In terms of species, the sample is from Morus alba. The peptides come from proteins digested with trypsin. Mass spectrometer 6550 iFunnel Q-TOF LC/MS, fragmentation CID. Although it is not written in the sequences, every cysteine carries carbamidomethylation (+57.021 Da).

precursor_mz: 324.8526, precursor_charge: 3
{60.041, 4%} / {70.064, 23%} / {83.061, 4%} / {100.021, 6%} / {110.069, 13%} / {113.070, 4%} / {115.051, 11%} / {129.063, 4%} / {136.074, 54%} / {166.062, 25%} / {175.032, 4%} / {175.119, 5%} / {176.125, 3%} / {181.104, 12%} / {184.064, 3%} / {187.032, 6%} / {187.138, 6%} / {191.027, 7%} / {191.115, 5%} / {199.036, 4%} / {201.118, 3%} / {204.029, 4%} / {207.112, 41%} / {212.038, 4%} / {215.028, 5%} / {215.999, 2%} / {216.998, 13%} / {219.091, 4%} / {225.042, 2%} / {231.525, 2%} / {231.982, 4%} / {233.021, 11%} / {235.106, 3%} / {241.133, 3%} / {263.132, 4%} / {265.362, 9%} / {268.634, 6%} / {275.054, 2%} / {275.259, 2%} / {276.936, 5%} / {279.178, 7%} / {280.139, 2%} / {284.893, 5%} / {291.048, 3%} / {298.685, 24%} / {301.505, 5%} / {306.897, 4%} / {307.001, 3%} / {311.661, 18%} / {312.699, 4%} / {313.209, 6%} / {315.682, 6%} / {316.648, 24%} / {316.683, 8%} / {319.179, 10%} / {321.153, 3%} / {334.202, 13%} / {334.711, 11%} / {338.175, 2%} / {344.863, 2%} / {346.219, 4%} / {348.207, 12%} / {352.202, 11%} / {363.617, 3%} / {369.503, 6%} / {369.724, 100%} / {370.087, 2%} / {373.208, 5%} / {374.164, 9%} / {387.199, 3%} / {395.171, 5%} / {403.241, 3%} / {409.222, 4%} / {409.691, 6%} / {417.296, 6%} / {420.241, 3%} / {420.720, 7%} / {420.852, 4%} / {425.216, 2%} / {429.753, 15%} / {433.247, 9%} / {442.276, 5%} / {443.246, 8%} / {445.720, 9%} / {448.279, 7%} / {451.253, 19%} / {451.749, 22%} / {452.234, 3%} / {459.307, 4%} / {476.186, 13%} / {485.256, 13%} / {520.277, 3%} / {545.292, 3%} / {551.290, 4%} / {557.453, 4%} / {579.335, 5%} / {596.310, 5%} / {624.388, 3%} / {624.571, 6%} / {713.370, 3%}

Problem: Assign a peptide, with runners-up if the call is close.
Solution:
1. AYAAHLK(carb)R (prob. 90%)

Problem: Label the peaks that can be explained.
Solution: H immonium = 110.069, Y immonium = 136.074, y1 = 175.119, a2 = 207.112, b2 = 235.106, int AAH = 280.139, y4²⁺ = 298.685, precursor-NH3³⁺ = 319.179, y5²⁺ = 334.202, y2 = 346.219, y6²⁺ = 369.724, y3-NH3 = 442.276, y7²⁺ = 451.253, y3 = 459.307, y4-NH3 = 579.335

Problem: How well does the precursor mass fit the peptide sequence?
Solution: That is an error of +6.0 ppm, since the calculated m/z is 324.8506.

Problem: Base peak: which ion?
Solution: The peak at m/z 369.724 comes from y6²⁺, that is, the last 6 residues (AAHLKR), charge 2+.